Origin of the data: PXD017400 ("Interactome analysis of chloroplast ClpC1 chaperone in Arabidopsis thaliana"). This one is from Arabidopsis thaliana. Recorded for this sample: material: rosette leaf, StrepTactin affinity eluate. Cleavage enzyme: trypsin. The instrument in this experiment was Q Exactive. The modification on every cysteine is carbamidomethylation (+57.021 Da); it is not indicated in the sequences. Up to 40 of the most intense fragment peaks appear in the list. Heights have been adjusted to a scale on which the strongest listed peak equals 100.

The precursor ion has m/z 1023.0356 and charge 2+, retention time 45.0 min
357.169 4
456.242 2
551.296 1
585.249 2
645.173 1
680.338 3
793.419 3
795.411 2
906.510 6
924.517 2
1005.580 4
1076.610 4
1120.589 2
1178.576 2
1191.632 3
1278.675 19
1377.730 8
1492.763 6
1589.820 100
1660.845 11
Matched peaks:
ion	m/z
y5	551.296
y6	680.338
y7	793.419
y8	906.510
y9	1005.580
y10	1076.610
y11	1191.632
y12	1278.675
y13	1377.730
y14	1492.763
y15	1589.820
y15++	795.411
y16	1660.845
b5	456.242
int PDVSDA	585.249
Peptide: VGDLAPDVSDAVLLETFAGR
Reliability: 99%
Also possible: none
Chemical formula: C90H145N23O31 | Mass error: +4.4 ppm | Bonds covered: 12 of 19 | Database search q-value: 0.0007 | Specificity: one end was not made by the enzyme | Order not shown by the fragments: V1-L4, T16-R20